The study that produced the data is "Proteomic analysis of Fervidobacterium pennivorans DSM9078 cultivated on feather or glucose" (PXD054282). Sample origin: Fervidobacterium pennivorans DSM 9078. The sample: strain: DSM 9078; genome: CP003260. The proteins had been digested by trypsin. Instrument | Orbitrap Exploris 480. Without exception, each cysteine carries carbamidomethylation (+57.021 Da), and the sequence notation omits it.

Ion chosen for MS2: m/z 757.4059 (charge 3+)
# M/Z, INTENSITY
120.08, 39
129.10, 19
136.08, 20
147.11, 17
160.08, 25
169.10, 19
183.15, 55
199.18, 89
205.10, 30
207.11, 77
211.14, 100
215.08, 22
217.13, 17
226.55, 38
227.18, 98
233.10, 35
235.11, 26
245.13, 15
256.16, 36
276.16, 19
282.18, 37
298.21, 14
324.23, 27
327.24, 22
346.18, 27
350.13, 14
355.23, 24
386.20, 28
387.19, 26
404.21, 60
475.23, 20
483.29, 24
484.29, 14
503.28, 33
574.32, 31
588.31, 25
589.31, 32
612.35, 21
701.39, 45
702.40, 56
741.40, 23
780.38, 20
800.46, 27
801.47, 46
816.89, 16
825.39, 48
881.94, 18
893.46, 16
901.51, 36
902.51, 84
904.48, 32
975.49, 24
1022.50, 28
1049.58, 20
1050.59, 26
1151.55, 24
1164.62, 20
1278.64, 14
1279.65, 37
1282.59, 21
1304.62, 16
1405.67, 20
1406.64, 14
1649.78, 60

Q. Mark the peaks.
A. 147.11 [y1 +K], 484.29 [y4 +SHL], 741.40 [y6 +QE], 975.49 [y8 +AY], 1304.62 [y11 +AEE], 1405.67 [y12 +T], 1649.78 [y14 +PF], 825.39 [y14(2+)], 881.94 [y15(2+) +I], 1022.50 [y18(2+) +API], 227.18 [b2 +IL], 298.21 [b3 +A], 129.10 [y1-H2O], 816.89 [y14-NH3(2+)], 199.18 [a2], 282.18 [LAP internal], 324.23 [PII internal], 120.08 [imm(F)], 136.08 [imm(Y)]

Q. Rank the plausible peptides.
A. ILAPIIPFTAEEAYQESHLK, probability 98%
Likely interfering peptide: SFDNFTVLLENGR [z=2] - 235.11 [b2], 350.13 [b3], 475.23 [y4], 588.31 [y5], 701.39 [y6], 800.46 [y7], 901.51 [y8]